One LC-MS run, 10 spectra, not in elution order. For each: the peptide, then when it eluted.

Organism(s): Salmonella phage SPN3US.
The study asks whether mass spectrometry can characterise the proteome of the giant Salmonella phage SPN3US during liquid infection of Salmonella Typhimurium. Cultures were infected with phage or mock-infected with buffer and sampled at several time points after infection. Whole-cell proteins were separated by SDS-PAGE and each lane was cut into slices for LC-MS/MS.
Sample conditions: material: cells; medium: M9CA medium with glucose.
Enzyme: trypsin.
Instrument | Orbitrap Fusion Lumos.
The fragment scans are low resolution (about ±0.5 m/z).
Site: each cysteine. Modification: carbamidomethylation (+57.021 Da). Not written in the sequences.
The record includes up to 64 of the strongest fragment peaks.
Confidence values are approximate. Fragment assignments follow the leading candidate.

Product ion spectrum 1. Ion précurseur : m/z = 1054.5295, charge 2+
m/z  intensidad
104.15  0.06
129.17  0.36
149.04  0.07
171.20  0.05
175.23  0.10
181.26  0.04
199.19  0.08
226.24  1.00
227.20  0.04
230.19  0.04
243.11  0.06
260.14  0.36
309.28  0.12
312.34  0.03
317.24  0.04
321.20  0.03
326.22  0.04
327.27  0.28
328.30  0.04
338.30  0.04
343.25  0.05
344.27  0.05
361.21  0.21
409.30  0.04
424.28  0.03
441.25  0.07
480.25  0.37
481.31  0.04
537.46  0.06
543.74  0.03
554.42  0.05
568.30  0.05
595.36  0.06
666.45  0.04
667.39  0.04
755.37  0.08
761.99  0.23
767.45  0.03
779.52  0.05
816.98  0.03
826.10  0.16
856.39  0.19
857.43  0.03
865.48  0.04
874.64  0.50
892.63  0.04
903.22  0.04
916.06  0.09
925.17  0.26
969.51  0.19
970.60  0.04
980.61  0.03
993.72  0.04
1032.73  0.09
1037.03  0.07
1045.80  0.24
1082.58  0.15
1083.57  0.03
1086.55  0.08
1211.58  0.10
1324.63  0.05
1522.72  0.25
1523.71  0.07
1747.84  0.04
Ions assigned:
- 175.23: y1 +R
- 338.30: y2 +Y
- 409.30: y3 +A
- 480.25: y4 +A
- 595.36: y5 +D
- 755.37: y6 +C
- 856.39: y7 +T
- 969.51: y8 +L
- 1082.58: y9 +L
- 1211.58: y10 +E
- 1324.63: y11 +L
- 1522.72: y13 +PT
- 761.99: y13^2
- 826.10: y14^2 +K
- 1747.84: y15 +P
- 874.64: y15^2
- 925.17: y16^2 +T
- 260.14: b2 +MQ
- 361.21: b3 +T
- 321.20: y2-17
- 816.98: y14-18^2
- 865.48: y15-18^2
- 916.06: y16-18^2
- 243.11: b2-17
- 343.25: b3-18
- 344.27: b3-17
- 441.25: b4-17
- 568.30: b5-18
- 666.45: b6-17
- 767.45: b7-17
- 1045.80: precursor-18^2
- 481.31: y4 iso1
- 857.43: y7 iso1
- 970.60: y8 iso1
- 1083.57: y9 iso1
- 1523.71: y13 iso1
Top hit: MQTPKPTLELLTCDAAYR
Estimated confidence: 99%
RT: 69.9 min

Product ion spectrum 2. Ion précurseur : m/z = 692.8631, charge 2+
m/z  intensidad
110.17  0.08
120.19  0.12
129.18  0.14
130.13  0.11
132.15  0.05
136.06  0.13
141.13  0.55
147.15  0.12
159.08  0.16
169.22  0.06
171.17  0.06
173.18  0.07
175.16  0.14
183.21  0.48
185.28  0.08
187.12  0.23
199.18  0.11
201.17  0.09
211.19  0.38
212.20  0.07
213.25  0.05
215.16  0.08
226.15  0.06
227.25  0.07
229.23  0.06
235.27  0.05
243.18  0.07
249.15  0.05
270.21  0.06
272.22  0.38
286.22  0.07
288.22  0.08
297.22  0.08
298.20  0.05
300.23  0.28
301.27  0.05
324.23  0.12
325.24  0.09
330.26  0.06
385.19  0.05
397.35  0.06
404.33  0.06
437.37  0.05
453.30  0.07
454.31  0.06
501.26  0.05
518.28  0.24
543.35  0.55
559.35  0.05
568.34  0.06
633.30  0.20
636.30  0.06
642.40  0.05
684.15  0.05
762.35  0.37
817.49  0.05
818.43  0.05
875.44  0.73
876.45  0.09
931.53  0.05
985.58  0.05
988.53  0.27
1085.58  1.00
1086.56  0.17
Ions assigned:
- 175.16: y1 +R
- 404.33: y3 +TQ
- 518.28: y4 +N
- 633.30: y5 +D
- 762.35: y6 +E
- 875.44: y7 +L
- 988.53: y8 +L
- 1085.58: y9 +P
- 543.35: y9^2
- 636.30: y10^2 +W
- 300.23: b2 +IW
- 397.35: b3 +P
- 286.22: y2-17
- 501.26: y4-17
- 272.22: a2
- 159.08: imm W
- 876.45: y7 iso1
- 1086.56: y9 iso1
Top hit: IWPLLEDNTQR
Estimated confidence: 99%
RT: 69.7 min

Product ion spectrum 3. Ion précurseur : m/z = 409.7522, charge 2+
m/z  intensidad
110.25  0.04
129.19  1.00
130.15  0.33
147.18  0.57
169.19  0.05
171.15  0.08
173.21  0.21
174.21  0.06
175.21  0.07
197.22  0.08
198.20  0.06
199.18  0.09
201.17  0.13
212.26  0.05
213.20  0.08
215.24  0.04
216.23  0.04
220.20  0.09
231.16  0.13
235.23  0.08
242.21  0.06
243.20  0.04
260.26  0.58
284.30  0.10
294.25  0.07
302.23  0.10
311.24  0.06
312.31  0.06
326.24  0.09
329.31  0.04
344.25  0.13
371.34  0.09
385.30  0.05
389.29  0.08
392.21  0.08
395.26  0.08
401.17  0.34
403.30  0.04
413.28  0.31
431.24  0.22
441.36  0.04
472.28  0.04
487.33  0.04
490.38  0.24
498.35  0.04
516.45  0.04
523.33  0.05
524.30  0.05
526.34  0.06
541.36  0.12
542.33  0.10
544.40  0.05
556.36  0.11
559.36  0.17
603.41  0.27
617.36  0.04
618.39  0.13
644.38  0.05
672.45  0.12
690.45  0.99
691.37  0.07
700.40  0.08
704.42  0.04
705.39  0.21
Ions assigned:
- 147.18: y1 +K
- 260.26: y2 +I
- 389.29: y3 +E
- 490.38: y4 +T
- 603.41: y5 +L
- 302.23: y5^2
- 690.45: y6 +S
- 329.31: b3 +KSL
- 559.36: b5 +TE
- 672.45: b6 +I
- 129.19: y1-18
- 242.21: y2-18
- 371.34: y3-18
- 472.28: y4-18
- 199.18: b2-17
- 311.24: b3-18
- 413.28: b4-17
- 541.36: b5-18
- 401.17: precursor-18^2
- 691.37: y6 iso1
Top hit: KSLTEIK
Estimated confidence: 99%
RT: 31.8 min

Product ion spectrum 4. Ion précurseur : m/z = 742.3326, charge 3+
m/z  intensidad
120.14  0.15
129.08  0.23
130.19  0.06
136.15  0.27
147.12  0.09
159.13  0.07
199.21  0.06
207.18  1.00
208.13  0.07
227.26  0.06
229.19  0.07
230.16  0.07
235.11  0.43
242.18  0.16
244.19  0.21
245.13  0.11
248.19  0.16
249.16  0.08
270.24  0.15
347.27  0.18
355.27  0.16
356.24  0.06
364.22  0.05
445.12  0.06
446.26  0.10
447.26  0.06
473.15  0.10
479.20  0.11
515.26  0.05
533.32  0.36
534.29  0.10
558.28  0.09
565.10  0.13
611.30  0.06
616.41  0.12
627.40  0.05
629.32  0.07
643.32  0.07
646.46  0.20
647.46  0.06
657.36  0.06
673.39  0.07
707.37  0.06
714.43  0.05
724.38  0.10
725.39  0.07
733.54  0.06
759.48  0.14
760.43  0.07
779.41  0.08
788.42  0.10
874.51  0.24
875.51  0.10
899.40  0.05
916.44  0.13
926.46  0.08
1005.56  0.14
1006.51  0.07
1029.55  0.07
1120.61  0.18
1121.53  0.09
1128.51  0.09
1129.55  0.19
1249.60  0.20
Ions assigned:
- 147.12: y1 +K
- 244.19: y2 +P
- 558.28: y4 +WQ
- 673.39: y5 +D
- 788.42: y6 +D
- 916.44: y7 +Q
- 1029.55: y8 +L
- 515.26: y8^2
- 235.11: b2 +YA
- 657.36: b6
- 129.08: y1-18
- 227.26: y2-17
- 355.27: y3-17
- 899.40: y7-17
- 646.46: b11-18^2
- 207.18: a2
- 629.32: a6
- 120.14: imm F
- 136.15: imm Y
- 159.13: imm W
Top hit: YASGDYFTQYLQDDWQPK
Estimated confidence: 99%
RT: 86.5 min

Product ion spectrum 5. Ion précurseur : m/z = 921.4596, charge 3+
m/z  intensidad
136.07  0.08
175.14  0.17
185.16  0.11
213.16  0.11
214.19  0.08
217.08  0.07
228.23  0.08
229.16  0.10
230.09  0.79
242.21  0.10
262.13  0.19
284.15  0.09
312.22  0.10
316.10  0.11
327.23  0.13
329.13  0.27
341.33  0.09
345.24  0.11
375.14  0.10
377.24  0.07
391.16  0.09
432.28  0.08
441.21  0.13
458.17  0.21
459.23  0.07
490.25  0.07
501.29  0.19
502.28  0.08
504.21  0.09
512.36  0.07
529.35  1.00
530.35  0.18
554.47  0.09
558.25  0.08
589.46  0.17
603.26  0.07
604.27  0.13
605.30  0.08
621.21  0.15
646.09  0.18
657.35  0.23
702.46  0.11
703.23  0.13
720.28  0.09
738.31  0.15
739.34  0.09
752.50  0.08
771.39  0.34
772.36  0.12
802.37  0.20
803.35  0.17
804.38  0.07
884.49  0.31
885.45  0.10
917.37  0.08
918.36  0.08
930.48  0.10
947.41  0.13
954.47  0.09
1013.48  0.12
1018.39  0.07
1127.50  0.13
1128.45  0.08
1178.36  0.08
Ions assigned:
- 175.14: y1 +R
- 345.24: y3 +GL
- 432.28: y4 +S
- 217.08: y4^2
- 529.35: y5 +P
- 657.35: y6 +Q
- 771.39: y7 +N
- 884.49: y8 +L
- 1013.48: y9 +E
- 1127.50: y10 +N
- 230.09: b2 +DN
- 329.13: b3 +V
- 458.17: b4 +E
- 621.21: b5 +Y
- 720.28: b6 +V
- 947.41: b8 +NL
- 327.23: y3-18
- 512.36: y5-17
- 441.21: b4-17
- 603.26: b5-18
- 604.27: b5-17
- 703.23: b6-17
- 136.07: imm Y
- 459.23: b4 iso1
- 530.35: y5 iso1
- 772.36: y7 iso1
- 885.45: y8 iso1
- 1128.45: y10 iso1
Top hit: DNVEYVNLISEVIM[Oxidation]NELNQPSGLR
Estimated confidence: 99%
RT: 119.7 min

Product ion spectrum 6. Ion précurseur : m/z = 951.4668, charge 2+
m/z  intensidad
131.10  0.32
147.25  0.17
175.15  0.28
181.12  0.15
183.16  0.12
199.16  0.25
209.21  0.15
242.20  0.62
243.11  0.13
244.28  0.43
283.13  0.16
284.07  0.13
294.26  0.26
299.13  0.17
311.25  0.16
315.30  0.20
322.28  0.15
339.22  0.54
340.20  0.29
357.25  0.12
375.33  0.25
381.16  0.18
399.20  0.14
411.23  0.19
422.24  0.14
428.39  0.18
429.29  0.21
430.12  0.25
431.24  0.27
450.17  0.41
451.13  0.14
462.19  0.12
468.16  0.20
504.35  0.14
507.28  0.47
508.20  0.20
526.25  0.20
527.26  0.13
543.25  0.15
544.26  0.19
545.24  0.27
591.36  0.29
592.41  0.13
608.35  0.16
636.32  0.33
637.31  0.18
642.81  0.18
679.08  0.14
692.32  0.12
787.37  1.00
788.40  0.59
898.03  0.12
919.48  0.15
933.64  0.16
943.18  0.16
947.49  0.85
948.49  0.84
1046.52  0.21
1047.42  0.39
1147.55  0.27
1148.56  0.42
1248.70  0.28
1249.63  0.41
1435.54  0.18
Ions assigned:
- 175.15: y1 +R
- 375.33: y3 +SL
- 504.35: y4 +E
- 591.36: y5 +S
- 787.37: y7 +PV
- 947.49: y8 +C
- 1046.52: y9 +V
- 1147.55: y10 +T
- 1248.70: y11 +T
- 340.20: b3 +EPL
- 468.16: b4 +Q
- 357.25: y3-18
- 209.21: b2-18
- 322.28: b3-18
- 450.17: b4-18
- 507.28: b5-18
- 636.32: b6-18
- 199.16: a2
- 451.13: b4-18 iso1
- 592.41: y5 iso1
- 788.40: y7 iso1
Top hit: EPLQGETTVCPVSESLR
Estimated confidence: 99%
RT: 57.1 min

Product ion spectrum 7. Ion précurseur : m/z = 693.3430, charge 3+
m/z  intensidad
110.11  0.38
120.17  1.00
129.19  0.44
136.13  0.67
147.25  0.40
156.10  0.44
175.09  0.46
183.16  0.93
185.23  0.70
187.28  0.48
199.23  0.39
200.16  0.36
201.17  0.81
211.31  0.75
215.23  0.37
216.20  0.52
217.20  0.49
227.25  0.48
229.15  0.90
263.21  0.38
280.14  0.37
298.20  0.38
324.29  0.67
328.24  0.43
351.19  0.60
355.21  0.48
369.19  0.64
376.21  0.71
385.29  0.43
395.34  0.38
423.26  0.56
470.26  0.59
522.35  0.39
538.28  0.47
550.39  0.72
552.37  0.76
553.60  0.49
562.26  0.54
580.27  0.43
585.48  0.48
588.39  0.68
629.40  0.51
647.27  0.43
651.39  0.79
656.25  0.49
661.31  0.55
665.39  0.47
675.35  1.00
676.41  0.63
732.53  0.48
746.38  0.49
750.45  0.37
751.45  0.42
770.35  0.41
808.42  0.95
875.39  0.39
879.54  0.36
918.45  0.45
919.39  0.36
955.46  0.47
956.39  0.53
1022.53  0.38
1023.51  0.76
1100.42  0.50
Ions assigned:
- 156.10: y1 +H
- 227.25: y2 +A
- 355.21: y3 +Q
- 470.26: y4 +D
- 656.25: y5 +W
- 770.35: y6 +N
- 956.39: y8 +GE
- 522.35: y9^2 +S
- 1100.42: y10 +G
- 229.15: b2 +ID
- 328.24: b3 +V
- 538.28: b5 +PL
- 651.39: b6 +L
- 750.45: b7 +V
- 879.54: b8 +E
- 201.17: a2
- 110.11: imm H
Top hit: IDVPLLVEVGSGENWDQAH
Estimated confidence: 99%
RT: 95.0 min

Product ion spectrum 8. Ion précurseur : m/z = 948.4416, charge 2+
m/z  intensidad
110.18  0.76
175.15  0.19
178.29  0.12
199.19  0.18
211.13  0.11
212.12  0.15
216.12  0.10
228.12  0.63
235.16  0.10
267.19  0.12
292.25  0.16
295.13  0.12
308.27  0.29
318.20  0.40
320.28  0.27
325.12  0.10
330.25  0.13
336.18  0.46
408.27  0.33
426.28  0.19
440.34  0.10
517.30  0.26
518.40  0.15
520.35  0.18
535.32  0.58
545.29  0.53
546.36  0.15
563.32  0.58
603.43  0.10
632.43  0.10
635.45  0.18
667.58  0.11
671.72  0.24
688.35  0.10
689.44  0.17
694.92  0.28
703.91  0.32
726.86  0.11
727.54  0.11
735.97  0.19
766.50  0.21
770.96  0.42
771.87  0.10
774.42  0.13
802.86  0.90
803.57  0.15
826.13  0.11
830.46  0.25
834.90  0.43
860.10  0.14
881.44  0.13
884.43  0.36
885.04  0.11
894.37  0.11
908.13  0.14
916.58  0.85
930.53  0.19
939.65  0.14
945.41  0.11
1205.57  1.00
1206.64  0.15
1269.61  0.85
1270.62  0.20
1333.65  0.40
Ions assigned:
- 175.15: y1 +R
- 894.37: y6
- 1333.65: y10
- 667.58: y10^2
- 735.97: y11^2 +H
- 834.90: y13^2 +PT
- 228.12: b2 +LN
- 325.12: b3 +P
- 426.28: b4 +T
- 563.32: b5 +H
- 774.42: b7 +PN
- 211.13: b2-17
- 308.27: b3-17
- 408.27: b4-18
- 545.29: b5-18
- 535.32: a5
- 632.43: y4 or a6
- 939.65: precursor-18^2
- 110.18: imm H
Top hit: LNPTHPNIDYVM[Oxidation]YM[Oxidation]R
Estimated confidence: 99%
RT: 54.0 min

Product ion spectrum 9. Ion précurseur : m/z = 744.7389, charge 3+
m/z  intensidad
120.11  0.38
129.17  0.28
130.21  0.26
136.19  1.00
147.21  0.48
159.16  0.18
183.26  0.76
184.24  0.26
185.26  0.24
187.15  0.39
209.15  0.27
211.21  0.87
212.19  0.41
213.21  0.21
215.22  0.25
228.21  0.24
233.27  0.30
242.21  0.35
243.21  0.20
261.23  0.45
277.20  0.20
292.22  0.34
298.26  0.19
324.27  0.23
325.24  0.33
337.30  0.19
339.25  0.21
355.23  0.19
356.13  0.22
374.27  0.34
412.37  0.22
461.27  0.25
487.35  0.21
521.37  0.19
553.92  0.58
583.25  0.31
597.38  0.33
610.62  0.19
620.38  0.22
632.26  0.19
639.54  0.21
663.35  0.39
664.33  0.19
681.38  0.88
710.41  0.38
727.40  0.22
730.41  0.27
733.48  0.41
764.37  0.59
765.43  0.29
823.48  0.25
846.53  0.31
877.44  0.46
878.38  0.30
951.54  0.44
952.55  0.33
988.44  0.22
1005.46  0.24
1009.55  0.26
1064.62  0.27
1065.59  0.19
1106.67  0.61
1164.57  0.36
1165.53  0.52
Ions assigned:
- 147.21: y1 +K
- 461.27: y3 +WQ
- 663.35: y5 +SD
- 764.37: y6 +T
- 877.44: y7 +L
- 1005.46: y8 +Q
- 228.21: b3 +VGA
- 597.38: b6 +LQQ
- 710.41: b7 +L
- 823.48: b8 +L
- 412.37: b8^2
- 951.54: b9 +Q
- 1064.62: b10 +I
- 988.44: y8-17
- 129.17: a2 or y1-18
- 136.19: imm Y
- 159.16: imm W
- 664.33: y5 iso1
- 765.43: y6 iso1
- 878.38: y7 iso1
- 952.55: b9 iso1
- 1065.59: b10 iso1
Top hit: VGALQQLLQIYQLTSDWQK
Estimated confidence: 99%
RT: 115.4 min

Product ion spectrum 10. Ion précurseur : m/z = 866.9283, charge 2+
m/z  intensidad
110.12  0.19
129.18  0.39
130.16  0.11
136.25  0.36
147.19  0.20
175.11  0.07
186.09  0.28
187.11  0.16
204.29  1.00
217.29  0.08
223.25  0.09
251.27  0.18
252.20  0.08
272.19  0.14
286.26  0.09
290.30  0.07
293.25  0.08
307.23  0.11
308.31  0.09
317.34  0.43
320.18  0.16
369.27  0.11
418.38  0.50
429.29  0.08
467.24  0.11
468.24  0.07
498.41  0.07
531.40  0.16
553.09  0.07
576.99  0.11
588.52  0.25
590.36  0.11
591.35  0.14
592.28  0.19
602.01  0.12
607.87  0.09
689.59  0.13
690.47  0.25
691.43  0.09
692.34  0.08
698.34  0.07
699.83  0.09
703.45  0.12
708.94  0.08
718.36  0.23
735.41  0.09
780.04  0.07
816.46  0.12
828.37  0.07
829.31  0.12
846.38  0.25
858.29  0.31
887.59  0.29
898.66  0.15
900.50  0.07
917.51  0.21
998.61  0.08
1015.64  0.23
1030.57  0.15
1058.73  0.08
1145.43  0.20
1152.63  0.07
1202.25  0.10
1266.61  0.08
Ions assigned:
- 204.29: y2 +GK
- 317.34: y3 +L
- 418.38: y4 +T
- 531.40: y5 +L
- 588.52: y6 +G
- 703.45: y7 +D
- 816.46: y8 +L
- 887.59: y9 +A
- 1015.64: y10 +Q
- 1152.63: y11 +H
- 576.99: y11^2
- 1266.61: y12 +N
- 698.34: y13^2 +E
- 780.04: y14^2 +Y
- 175.11: b2 +SS
- 467.24: b4 +YE
- 718.36: b6 +NH
- 846.38: b7 +Q
- 917.51: b8 +A
- 1030.57: b9 +L
- 1145.43: b10 +D
- 602.01: b11^2 +G
- 708.94: b13^2 +LT
- 129.18: y1-18
- 998.61: y10-17
- 689.59: y13-18^2
- 320.18: b3-18
- 828.37: b7-18
- 829.31: b7-17
- 900.50: b8-17
- 147.19: y1 or a2
- 858.29: precursor-18^2
- 110.12: imm H
- 136.25: imm Y
Top hit: SSYENHQALDGLTLGK
Estimated confidence: 99%
RT: 52.9 min